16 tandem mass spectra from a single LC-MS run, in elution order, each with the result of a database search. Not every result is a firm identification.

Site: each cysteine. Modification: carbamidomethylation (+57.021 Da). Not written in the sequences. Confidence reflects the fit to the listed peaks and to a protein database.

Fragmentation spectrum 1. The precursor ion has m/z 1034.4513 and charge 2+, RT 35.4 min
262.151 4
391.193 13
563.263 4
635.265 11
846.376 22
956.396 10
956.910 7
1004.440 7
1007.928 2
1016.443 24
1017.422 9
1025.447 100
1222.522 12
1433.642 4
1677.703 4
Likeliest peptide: GRGYEPADSRQTDEDESR (high)
Mods: none
Calculated monoisotopic mass: 2066.8890 Da
Protein: DNA-directed RNA polymerase subunit alpha (rpoA, Q88QL1)
What each peak is: y2+ (262.151), y3+ (391.193), y5+ (635.265), y10+ (1222.522), b5+ (563.263), b8+ (846.376), b13+ (1433.642), b15+ (1677.703), prec-H2O++ (1025.447)

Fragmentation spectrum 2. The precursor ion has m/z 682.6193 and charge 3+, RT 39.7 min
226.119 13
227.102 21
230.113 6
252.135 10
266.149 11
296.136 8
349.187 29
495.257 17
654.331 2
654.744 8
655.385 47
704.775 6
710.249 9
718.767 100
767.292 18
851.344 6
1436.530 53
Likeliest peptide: SAHDETADDHNDQPPATQP (high)
Mods: none
Calculated monoisotopic mass: 2044.8359 Da
Protein: Sec-independent protein translocase protein TatC (tatC-II, Q88D11)
What each peak is: b3+ (296.136), b12++ (654.744), b13+ (1436.530), b13++ (718.767), b14++ (767.292), b16++ (851.344), y2-H2O+ (226.119), y2-NH3+ (227.102), y5-H2O+ (495.257), b13-NH3++ (710.249), internal-TQ (230.113), internal-PPA (266.149)

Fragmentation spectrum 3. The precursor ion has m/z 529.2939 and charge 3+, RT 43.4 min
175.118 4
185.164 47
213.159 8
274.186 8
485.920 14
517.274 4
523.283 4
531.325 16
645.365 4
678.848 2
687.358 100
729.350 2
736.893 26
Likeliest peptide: LVTVREGADKNEVR (high)
Mods: none
Calculated monoisotopic mass: 1584.8584 Da
Protein: Inosine-5'-monophosphate dehydrogenase (guaB, Q88P22)
What each peak is: y1+ (175.118), y2+ (274.186), y4+ (517.274), y5+ (645.365), y12++ (687.358), y13++ (736.893), b2+ (213.159), y12-NH3++ (678.848), a2+ (185.164), prec-H2O+++ (523.283)

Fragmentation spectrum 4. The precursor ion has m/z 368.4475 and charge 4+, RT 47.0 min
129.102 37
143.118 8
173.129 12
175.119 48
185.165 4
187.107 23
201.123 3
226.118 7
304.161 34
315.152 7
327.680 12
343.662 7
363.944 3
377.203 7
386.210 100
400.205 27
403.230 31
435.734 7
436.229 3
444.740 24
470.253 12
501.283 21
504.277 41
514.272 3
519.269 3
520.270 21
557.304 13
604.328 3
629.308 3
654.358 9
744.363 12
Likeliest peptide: RNDKDGIPATVER (very high)
Mods: none
Calculated monoisotopic mass: 1469.7587 Da
Protein: Large ribosomal subunit protein uL2 (rplB, Q88QN2)
What each peak is: y1+ (175.119), y2+ (304.161), y3+ (403.230), y4+ (504.277), b4+ (514.272), b5++ (315.152), b6++ (343.662), b7++ (400.205), y5-H2O+ (557.304), y6-H2O+ (654.358), y6-H2O++ (327.680), y9-H2O++ (470.253), prec-H2O++++ (363.944), internal-TV-CO (173.129), internal-TV (201.123)

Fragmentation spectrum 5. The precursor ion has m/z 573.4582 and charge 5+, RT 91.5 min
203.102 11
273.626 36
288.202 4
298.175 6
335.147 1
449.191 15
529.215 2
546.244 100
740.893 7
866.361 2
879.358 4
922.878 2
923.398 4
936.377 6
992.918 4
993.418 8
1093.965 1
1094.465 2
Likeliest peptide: TTLNGEGLQHEDGHSHMMAGTIPNCR (low)
What each peak is: y2+ (335.147), y3+ (449.191), y4+ (546.244), y4++ (273.626), b2+ (203.102), y4-NH3+ (529.215), b3-H2O+ (298.175), b21-H2O++ (1093.965), b21-NH3++ (1094.465)

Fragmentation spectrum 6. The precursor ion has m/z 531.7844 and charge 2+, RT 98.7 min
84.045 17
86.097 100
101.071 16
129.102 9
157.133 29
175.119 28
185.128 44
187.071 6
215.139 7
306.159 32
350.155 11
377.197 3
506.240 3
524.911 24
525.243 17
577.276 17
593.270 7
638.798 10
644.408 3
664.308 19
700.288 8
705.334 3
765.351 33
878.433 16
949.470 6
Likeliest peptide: IALTATADMR (very high)
Mods: none
Calculated monoisotopic mass: 1061.5539 Da
Protein: DNA helicase RecQ (recQ, Q88EE9)
What each peak is: y1+ (175.119), y2+ (306.159), y5+ (593.270), y6+ (664.308), y7+ (765.351), y8+ (878.433), y9+ (949.470), b2+ (185.128), a2+ (157.133), internal-AD (187.071), internal-LT (215.139), Imm-L/I (86.097)
Further peaks fit a co-eluting peptide: QWMRDPAQAEAMR (3+, m/z 530.58): y3+ (377.197), y4+ (506.240), y5+ (577.276), y6+ (705.334)

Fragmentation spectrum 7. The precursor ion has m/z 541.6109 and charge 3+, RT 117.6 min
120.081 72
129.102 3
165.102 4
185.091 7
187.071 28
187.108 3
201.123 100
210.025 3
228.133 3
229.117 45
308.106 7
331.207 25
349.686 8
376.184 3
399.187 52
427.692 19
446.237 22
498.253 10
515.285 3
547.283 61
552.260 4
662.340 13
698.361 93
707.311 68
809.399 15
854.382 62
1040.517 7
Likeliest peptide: EGLPSVDVQPSMHVK (high)
Mods: none
Calculated monoisotopic mass: 1621.8134 Da
Protein: Glycosyl transferase (PP_1786, Q88LZ0)
What each peak is: y6+ (698.361), y6++ (349.686), y9+ (1040.517), y12++ (662.340), b2+ (187.071), y1-H2O+ (129.102), y7-NH3+ (809.399), internal-PSVD (399.187), internal-PSVDV (498.253), internal-PSMHV (552.260)

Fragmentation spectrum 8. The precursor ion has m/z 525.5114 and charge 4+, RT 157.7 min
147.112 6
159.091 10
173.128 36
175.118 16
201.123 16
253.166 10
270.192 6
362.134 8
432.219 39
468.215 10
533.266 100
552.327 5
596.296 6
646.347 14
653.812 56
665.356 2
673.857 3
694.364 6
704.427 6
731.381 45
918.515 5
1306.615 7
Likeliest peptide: LRPHTVEGWDDFITGAER (high)
Mods: none
Calculated monoisotopic mass: 2098.0232 Da
Protein: Transcription-repair-coupling factor (mfd, Q88KZ1)
What each peak is: y1+ (175.118), y4+ (432.219), y5+ (533.266), y6+ (646.347), b2+ (270.192), b10++ (596.296), b11+ (1306.615), b11++ (653.812), b2-NH3+ (253.166), internal-TV-CO (173.128), internal-TV (201.123), Imm-W (159.091)

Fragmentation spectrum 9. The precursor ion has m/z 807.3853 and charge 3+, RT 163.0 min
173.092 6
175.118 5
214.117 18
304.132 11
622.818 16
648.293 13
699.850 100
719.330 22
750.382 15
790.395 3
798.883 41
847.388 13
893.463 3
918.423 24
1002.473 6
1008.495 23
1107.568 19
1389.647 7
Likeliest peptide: TAMLFEASTHSAAALAQATDEQR (high)
Mods: none
Calculated monoisotopic mass: 2419.1438 Da
Protein: Octaprenyl diphosphate synthase (ispB, Q88Q11)
What each peak is: y1+ (175.118), y5+ (648.293), y6+ (719.330), y7+ (847.388), y8+ (918.423), y12++ (622.818), y19++ (1002.473), b2+ (173.092), b3+ (304.132), b14+ (1389.647), internal-AAA (214.117)

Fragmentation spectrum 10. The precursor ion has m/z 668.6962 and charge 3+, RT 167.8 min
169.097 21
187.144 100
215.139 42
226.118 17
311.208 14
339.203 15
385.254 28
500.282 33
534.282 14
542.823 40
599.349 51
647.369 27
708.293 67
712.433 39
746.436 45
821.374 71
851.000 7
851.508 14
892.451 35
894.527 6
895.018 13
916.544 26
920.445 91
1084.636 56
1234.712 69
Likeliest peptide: RSGYEDLVPAGIVLTGGTAK (high)
Mods: none
Calculated monoisotopic mass: 2003.0688 Da
Protein: Cell division protein FtsA (ftsA, Q88N72)
What each peak is: y6+ (534.282), y7+ (647.369), y8+ (746.436), y10+ (916.544), y12+ (1084.636), y12++ (542.823), b6+ (708.293), b7+ (821.374), b8+ (920.445), a8+ (892.451), internal-PA (169.097), internal-PAG (226.118), internal-PAGI (339.203)
Further peaks fit a co-eluting peptide: TLSPLAGKPAPASVLVDIPR (3+, m/z 668.06): b2+ (215.139), y3+ (385.254), y4+ (500.282), y5+ (599.349), y6+ (712.433), y12+ (1234.712)

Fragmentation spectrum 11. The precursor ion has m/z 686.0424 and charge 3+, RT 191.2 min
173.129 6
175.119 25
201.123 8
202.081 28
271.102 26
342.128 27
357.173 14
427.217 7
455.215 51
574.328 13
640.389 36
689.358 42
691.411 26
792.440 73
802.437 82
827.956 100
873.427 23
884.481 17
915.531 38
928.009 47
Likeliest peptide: SNSLASDTPRLPSIDTLLR (high)
Mods: none
Calculated monoisotopic mass: 2055.0960 Da
Protein: L-seryl-tRNA(Sec) selenium transferase (selA, Q88QJ8)
What each peak is: y1+ (175.119), y12++ (691.411), y14++ (792.440), y15++ (827.956), y17++ (928.009), b2+ (202.081), b3-H2O+ (271.102), internal-SL-CO (173.129), internal-SL (201.123)

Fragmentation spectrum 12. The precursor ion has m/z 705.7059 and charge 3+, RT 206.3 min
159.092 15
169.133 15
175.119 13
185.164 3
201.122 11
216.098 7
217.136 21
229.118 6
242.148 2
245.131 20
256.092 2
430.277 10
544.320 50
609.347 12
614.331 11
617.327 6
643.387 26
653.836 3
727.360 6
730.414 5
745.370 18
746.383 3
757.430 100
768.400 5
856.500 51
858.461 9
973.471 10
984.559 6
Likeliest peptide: LMLQQMIDASQVNVNGVVR (low); else IMLQQMIDASQVNVNGVVR (low)
I/L variants: identical fragment masses.
What each peak is for the first candidate: y1+ (175.119), y4+ (430.277), y5+ (544.320), y6+ (643.387), y7+ (757.430), y8+ (856.500), y9+ (984.559), b2+ (245.131), b5+ (614.331), b6+ (745.370), b7+ (858.461), b8+ (973.471), b6-H2O+ (727.360), a2+ (217.136), internal-ID-CO (201.122), internal-SQ (216.098), internal-ID (229.118), internal-LQ (242.148)

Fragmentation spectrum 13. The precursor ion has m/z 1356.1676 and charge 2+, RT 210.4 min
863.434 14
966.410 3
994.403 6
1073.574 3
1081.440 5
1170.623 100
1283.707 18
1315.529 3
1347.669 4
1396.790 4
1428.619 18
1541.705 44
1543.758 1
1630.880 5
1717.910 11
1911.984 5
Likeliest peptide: MYNDYLGHSSFILPPLPNTQFTR (high)
Mods: none
Calculated monoisotopic mass: 2710.3214 Da
Protein: Arginine deiminase (arcA, Q88P52)
What each peak is: y7+ (863.434), y9+ (1073.574), y10+ (1170.623), y11+ (1283.707), y12+ (1396.790), y14+ (1630.880), y15+ (1717.910), y17+ (1911.984), b8+ (994.403), b9+ (1081.440), b11+ (1315.529), b12+ (1428.619), b13+ (1541.705), a8+ (966.410)

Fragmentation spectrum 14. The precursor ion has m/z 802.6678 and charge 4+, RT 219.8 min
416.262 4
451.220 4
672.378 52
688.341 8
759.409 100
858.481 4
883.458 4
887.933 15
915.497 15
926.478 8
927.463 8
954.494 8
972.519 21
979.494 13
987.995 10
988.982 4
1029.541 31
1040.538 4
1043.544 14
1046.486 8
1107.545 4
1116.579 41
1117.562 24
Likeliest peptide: QPLELTESVEKFDIYVTVSGGGVSGQAGAIR (high)
Mods: none
Calculated monoisotopic mass: 3206.6459 Da
Protein: Small ribosomal subunit protein uS9 (rpsI, Q88N96)
What each peak is: y4+ (416.262), y7+ (672.378), y8+ (759.409), y9+ (858.481), y10+ (915.497), y11+ (972.519), y12+ (1029.541), y13+ (1116.579), b4-NH3+ (451.220), b17-H2O++ (987.995)

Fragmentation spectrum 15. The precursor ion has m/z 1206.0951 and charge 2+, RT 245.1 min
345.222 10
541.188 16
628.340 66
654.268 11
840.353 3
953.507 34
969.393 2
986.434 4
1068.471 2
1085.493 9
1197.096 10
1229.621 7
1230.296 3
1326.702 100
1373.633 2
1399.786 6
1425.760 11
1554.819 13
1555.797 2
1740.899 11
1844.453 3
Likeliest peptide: QQDGELWEVPYLPIDPADIGR (high)
Mods: none
Calculated monoisotopic mass: 2410.1805 Da
Protein: 2-isopropylmalate synthase (leuA, Q88P28)
What each peak is: y3+ (345.222), y6+ (628.340), y9+ (953.507), y12+ (1326.702), y13+ (1425.760), y14+ (1554.819), y15+ (1740.899), b8+ (986.434), b9+ (1085.493), b5-NH3+ (541.188), b6-NH3+ (654.268), b7-NH3+ (840.353), b8-NH3+ (969.393), b9-NH3+ (1068.471), prec-H2O++ (1197.096)

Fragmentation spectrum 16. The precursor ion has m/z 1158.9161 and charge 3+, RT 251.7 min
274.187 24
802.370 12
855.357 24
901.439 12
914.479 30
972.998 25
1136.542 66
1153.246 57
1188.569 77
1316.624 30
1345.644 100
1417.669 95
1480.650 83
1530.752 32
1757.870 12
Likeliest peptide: LMRDEGLVTSNEPFKNLLTQGMVVAETYYR (high)
Mods: none
Calculated monoisotopic mass: 3473.7323 Da
Protein: Leucine--tRNA ligase (leuS, Q88DN1)
What each peak is: y6+ (802.370), y7+ (901.439), y10+ (1188.569), y11+ (1316.624), y12+ (1417.669), y13+ (1530.752), y15+ (1757.870), b8+ (914.479), b12+ (1345.644), b17++ (972.998), prec-NH3+++ (1153.246)

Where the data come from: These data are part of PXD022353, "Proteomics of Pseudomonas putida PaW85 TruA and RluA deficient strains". The origin of the sample is Pseudomonas putida KT2440. Experimental condition: strain: PaW85 (KT2440 isogenic); material: whole cells; genotype: wild type; medium: M9 glucose + casamino acids; time: mid-log phase. Cleaved with trypsin. MS/MS acquired on LTQ Orbitrap XL.